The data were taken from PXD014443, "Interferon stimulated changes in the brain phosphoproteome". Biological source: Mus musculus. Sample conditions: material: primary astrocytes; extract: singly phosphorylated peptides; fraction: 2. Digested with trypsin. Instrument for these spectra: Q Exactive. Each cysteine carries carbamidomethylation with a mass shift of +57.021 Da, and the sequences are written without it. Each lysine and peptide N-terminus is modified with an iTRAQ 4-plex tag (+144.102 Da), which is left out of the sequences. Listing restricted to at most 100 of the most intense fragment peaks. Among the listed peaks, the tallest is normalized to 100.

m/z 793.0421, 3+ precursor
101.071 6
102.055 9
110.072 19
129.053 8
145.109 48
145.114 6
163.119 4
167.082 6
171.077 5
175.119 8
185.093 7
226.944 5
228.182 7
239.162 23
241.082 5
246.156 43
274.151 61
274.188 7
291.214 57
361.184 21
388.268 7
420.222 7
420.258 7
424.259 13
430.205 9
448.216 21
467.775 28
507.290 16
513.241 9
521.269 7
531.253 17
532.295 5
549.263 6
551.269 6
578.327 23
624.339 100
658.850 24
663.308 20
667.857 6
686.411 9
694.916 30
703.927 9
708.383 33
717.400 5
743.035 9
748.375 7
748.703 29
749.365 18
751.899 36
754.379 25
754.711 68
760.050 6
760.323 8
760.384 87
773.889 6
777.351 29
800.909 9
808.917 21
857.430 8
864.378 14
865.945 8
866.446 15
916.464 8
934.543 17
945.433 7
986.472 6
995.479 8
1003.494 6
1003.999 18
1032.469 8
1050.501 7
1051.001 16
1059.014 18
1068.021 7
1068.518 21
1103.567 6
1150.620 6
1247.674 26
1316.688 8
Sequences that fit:
  ESSTNNSVS[Phospho]PSESLRASEK (0.99)
Molecular formula: C87[13C]6H158N27[15N]2O41P | Theoretical neutral mass: 2376.1050 Da | Mass error: -0.2 ppm | Intensity explained: 66% | Source protein: Transducin-like enhancer protein 3 (Tle3, Q08122) | Location: 195-213 | Protein's organism: Mus musculus
Labelled peaks: 102.055 imm E; 145.109 whole tag; 167.082 internal-PS-H2O; 185.093 internal-PS; 246.156 a1; 274.151 b1; 274.188 y1-NH3; 291.214 y1; 361.184 b2; 420.222 a3; 420.258 y2; 424.259 y6 2+; 430.205 b3-H2O; 448.216 b3; 467.775 y7 2+; 507.290 y3; 521.269 a4; 531.253 b4-H2O; 532.295 y8 2+; 549.263 b4; 578.327 y4; 624.339 y10 2+; 658.850 y11-H3PO4 2+; 663.308 b5; 708.383 y12-H3PO4 2+; 717.400 y5-NH3; 751.899 y13-H3PO4 2+; 760.323 b6-NH3; 760.384 precursor-H3PO4 3+; 777.351 b6; 808.917 y14-H3PO4 2+; 864.378 b7; 865.945 y15-H3PO4 2+; 866.446 y15-H3PO4 2+ 13C; 916.464 y16-H3PO4 2+; 934.543 y7; 945.433 b8-H2O; 1003.494 y18-H3PO4 2+; 1032.469 b9-H3PO4; 1150.620 y9; 1247.674 y10; 1316.688 y11-H3PO4